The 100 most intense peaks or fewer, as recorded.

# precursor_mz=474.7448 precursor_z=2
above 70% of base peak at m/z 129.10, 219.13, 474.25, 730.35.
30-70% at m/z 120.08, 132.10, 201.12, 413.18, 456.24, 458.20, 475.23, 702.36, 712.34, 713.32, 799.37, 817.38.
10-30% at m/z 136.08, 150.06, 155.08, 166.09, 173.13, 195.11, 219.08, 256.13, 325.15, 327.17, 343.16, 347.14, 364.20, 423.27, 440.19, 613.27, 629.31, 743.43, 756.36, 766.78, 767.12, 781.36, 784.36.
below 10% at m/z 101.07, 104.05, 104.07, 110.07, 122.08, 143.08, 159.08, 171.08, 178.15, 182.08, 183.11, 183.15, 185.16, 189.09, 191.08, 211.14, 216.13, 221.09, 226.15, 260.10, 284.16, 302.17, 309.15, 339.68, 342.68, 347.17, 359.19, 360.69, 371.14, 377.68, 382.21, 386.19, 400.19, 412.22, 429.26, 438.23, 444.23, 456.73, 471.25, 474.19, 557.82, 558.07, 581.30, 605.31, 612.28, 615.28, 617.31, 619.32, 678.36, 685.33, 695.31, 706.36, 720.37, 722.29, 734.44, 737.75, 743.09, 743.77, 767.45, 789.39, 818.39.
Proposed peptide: KSMQPGTSL - almost certain
Monoisotopic mass: 947.4746 Da
Error: +0.5 ppm
Matched intensity: 37%
Backbone bonds with an ion: 5 of 8
Fragment matches:
101.07,imm(Q)
104.05,imm(M)
132.10,y1
201.12,y2-H2O
216.13,b2
219.13,y2
256.13,internal PGT
302.17,y3-H2O
343.16,internal PGTS
347.14,internal SMQ
347.17,b3
359.19,y4-H2O
400.19,b8-H2O^2
456.24,y5-H2O
458.20,b4-NH3
612.28,b6-NH3
629.31,b6
712.34,b7-H2O
713.32,b7-NH3
730.35,b7
789.39,a8
799.37,b8-H2O
817.38,b8
818.39,b8 M+1

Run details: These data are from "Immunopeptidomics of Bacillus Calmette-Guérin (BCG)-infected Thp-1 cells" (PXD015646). Sample details: organism: Homo sapiens infected with Mycobacterium bovis BCG; strain: THP-1; material: macrophage-like cells (PMA-differentiated); treatment: infection with BCG-GFP; extract: HLA class I-bound peptides (W6/32 immunoprecipitation); fraction: pooled odd HPLC fractions. Was there a digestion step? No, the peptides were measured without protease treatment. Instrument = Orbitrap Fusion Lumos.